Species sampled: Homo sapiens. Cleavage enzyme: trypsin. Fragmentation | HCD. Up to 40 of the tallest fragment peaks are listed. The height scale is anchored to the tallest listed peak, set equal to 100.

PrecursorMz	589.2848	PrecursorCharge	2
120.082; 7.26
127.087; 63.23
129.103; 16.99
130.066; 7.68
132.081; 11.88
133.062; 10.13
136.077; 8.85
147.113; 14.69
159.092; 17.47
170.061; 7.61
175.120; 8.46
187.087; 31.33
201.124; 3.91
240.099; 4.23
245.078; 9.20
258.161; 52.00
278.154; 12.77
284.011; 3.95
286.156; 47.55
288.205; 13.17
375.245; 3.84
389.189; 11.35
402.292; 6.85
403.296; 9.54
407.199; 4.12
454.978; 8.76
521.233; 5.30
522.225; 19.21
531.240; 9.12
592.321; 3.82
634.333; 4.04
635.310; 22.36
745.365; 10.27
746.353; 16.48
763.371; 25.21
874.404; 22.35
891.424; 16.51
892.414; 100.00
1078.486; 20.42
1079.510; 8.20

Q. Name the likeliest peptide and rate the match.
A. VWEQIDQ(+0.98)MK, probability 0.99

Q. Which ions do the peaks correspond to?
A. 129.103 is y1-H2O+; 147.113 is y1+; 159.092 is immonium W; 245.078 is internal DQ(+0.98); 258.161 is a2+; 278.154 is y2+; 286.156 is b2+; 389.189 is y3-H2O+; 407.199 is y3+; 522.225 is y4+; 531.240 is y8-NH3++; 635.310 is y5+; 745.365 is y6-H2O+; 763.371 is y6+; 874.404 is y7-H2O+; 892.414 is y7+; 1078.486 is y8+